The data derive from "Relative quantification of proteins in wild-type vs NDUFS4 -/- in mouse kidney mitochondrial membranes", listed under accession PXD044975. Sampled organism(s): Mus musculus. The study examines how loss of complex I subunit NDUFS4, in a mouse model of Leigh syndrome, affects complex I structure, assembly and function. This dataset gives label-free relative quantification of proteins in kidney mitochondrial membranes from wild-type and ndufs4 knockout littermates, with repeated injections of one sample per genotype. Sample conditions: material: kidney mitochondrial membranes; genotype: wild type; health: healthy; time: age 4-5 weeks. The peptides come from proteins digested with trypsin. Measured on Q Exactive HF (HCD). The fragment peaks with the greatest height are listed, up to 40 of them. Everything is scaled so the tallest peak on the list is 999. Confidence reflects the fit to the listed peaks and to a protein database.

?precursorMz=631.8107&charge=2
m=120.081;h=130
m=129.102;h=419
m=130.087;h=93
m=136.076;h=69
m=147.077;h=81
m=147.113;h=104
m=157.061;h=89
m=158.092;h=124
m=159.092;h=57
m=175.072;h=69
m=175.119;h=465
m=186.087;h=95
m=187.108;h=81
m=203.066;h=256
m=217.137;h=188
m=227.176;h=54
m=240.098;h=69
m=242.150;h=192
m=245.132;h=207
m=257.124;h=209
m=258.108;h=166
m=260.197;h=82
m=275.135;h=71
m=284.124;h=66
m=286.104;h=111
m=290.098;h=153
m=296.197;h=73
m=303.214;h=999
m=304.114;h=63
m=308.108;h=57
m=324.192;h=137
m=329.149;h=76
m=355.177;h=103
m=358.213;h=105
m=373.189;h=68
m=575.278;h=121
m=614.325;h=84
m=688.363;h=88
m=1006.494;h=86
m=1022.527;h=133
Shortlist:
- NAAGNFISPSER 80%
Measured neutral mass: 1261.607 Da
Assigned peaks: 120.081 (immonium F) | 158.092 (a2) | 175.119 (y1) | 186.087 (b2) | 240.098 (b3-NH3) | 257.124 (b3) | 575.278 (y5) | 688.363 (y6) | 1006.494 (y9)